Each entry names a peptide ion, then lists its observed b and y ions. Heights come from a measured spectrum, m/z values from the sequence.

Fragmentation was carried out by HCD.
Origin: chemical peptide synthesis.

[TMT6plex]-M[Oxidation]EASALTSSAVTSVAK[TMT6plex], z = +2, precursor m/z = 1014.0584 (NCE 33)
```text
376.276=100 y1
377.206=19 b1
447.313=81 y2
506.248=19 b2
546.381=31 y3
577.285=12 b3
633.413=50 y4
664.317=12 b4
734.461=50 y5
735.354=19 b5
833.529=31 y6
848.439=25 b6
904.567=31 y7
949.486=12 b7
991.599=19 y8
1078.631=31 y9
1179.678=56 y10
1292.762=31 y11
1363.799=25 y12
1450.831=19 y13
```

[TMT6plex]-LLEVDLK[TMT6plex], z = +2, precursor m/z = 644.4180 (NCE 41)
```text
343.254=84 b1
376.276=46 y1
456.338=40 b2
489.360=100 y2
585.381=67 b3
604.387=29 y3
684.449=18 b4
703.455=22 y4
799.476=66 b5
832.498=19 y5
912.560=8 b6
945.582=25 y6
```

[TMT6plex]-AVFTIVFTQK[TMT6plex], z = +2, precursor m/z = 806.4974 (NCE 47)
```text
301.207=100 b1
376.276=25 y1
400.276=49 b2
504.334=10 y2
547.344=39 b3
605.382=14 y3
648.392=42 b4
752.450=8 y4
761.476=12 b5
851.519=4 y5
860.544=4 b6
```

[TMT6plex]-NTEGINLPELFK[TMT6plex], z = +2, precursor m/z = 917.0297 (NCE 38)
```text
344.213=42 b1
376.276=61 y1
445.261=21 b2
523.344=42 y2
574.303=40 b3
631.325=50 b4
636.428=31 y3
744.409=34 b5
765.471=5 y4
858.452=81 b6
862.524=100 y5
971.536=45 b7
975.608=13 y6
1068.589=1 b8
1089.651=15 y7
1197.631=10 b9
1202.735=3 y8
1259.756=7 y9
1310.715=5 b10
1388.799=2 y10
1457.784=2 b11
1489.846=1 y11
```

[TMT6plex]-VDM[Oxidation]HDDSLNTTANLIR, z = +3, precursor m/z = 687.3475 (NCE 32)
```text
175.119=25 y1
288.203=6 y2
329.239=6 b1
364.684=19 b4^2+
422.197=44 b5^2+
444.266=62 b2
479.711=75 b6^2+
515.330=12 y4
523.227=69 b7^2+
579.769=12 b8^2+
586.367=31 y5
591.301=19 b3
636.790=25 b9^2+
728.360=6 b4
788.462=56 y7
902.505=100 y8
1015.589=25 y9
1102.621=25 y10
1217.648=31 y11
1332.675=12 y12
```

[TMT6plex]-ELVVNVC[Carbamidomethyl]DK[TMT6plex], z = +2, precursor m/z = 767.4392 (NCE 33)
```text
359.213=68 b1
376.276=100 y1
472.297=73 b2
491.303=13 y2
571.365=89 b3
651.333=38 y3
670.434=46 b4
750.402=20 y4
784.477=33 b5
864.445=43 y5
883.545=18 b6
963.513=41 y6
1043.576=3 b7
1062.582=19 y7
1158.603=22 b8
1175.666=14 y8
```

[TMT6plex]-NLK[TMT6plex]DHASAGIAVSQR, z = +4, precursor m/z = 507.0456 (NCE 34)
```text
175.119=48 y1
303.178=5 y2
344.213=5 b1
356.219=23 b5^3+
379.898=9 b6^3+
390.210=22 y3
407.781=8 b3^2+
408.908=14 b7^3+
432.587=3 b8^3+
451.594=11 b9^3+
457.297=5 b2
465.295=100 b4^2+
489.278=24 y4
533.824=30 b5^2+
560.315=53 y5
561.323=12 y14^3+
569.343=16 b6^2+
575.002=2 b13^3+
612.859=9 b7^2+
648.377=9 b8^2+
676.888=27 b9^2+
730.421=19 y7
733.430=6 b10^2+
801.458=9 y8
888.490=11 y9
```

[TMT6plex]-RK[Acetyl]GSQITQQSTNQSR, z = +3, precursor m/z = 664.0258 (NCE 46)
```text
175.119=100 y1
262.151=37 y2
307.203=9 b3^2+
350.719=30 b4^2+
386.271=46 b1
390.210=24 y3
414.748=95 b5^2+
471.290=18 b6^2+
504.252=28 y4
521.814=19 b7^2+
585.843=16 b8^2+
605.300=26 y5
692.332=59 y6
700.430=32 b4
820.391=35 y7
828.489=38 b5
948.449=15 y8
1049.497=19 y9
```

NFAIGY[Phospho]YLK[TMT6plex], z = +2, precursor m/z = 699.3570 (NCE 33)
```text
262.119=82 b2
333.156=100 b3
376.276=66 y1
446.240=4 b4
476.741=4 y5^2+
489.360=30 y2
533.283=9 y6^2+
652.423=30 y3
895.453=13 y4
952.474=86 y5
1065.558=21 y6
1136.595=10 y7
```

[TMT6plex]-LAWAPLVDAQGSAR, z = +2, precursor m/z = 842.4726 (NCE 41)
```text
175.119=24 y1
246.156=5 y2
333.188=3 y3
343.254=65 b1
390.210=7 y4
414.291=80 b2
518.268=4 y5
589.305=100 y6
600.371=45 b3
671.408=41 b4
704.332=7 y7
768.461=2 b5
803.401=4 y8
881.545=8 b6
916.485=3 y9
980.613=2 b7
1013.537=36 y10
1084.575=16 y11
1095.640=5 b8
1166.677=1 b9
1270.654=11 y12
1341.691=13 y13
1509.826=2 b13
```

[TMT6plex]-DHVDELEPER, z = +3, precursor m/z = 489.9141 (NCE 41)
```text
175.119=39 y1
201.111=2 y3^2+
241.632=26 b2^2+
291.166=4 b3^2+
304.162=4 y2
345.197=70 b1
348.679=57 b4^2+
401.214=58 y3
413.201=12 b5^2+
482.256=100 b2
530.257=13 y4
581.324=6 b3
643.341=16 y5
696.351=15 b4
772.384=13 y6
825.394=7 b5
887.411=17 y7
```

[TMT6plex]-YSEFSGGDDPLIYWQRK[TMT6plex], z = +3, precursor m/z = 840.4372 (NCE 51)
```text
330.721=1 y3^2+
376.276=66 y1
393.234=74 b1
423.761=1 y4^2+
480.266=57 b2
532.377=3 y2
609.308=100 b3
660.435=3 y3
666.903=1 y8^2+
756.377=30 b4
843.409=10 b5
846.515=3 y4
900.430=6 b6
957.452=4 b7
1009.578=5 y5
1072.479=10 b8
1122.662=1 y6
1187.505=15 b9
1332.799=3 y8
```